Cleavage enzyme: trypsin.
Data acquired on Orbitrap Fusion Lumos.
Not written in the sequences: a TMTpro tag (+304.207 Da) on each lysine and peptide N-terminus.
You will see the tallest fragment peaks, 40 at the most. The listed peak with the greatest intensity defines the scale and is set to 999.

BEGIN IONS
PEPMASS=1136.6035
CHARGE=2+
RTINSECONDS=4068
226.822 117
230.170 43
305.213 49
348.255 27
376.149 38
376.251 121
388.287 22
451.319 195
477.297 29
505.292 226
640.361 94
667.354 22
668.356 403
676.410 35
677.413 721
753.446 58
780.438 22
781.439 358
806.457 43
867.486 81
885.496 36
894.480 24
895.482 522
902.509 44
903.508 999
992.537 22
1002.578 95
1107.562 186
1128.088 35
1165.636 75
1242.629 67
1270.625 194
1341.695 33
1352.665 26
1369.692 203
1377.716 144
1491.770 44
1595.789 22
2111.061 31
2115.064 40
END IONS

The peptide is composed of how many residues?
Residues: 14.

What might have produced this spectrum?
AEYINPDYVPEPEK, probability 99%

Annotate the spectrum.
305.213 → cleaved tag
348.255 → a1
376.149 → internal-PDY
376.251 → b1
451.319 → y1
477.297 → a2
505.292 → b2
640.361 → a3
668.356 → b3
677.413 → y3
753.446 → a4
781.439 → b4
806.457 → y4
867.486 → a5
885.496 → y5-H2O
895.482 → b5
903.508 → y5
992.537 → b6
1002.578 → y6
1107.562 → b7
1128.088 → prec-NH3²⁺
1165.636 → y7
1242.629 → a8
1270.625 → b8
1341.695 → a9
1352.665 → b9-NH3
1369.692 → b9
1377.716 → y9
1491.770 → y10
1595.789 → b11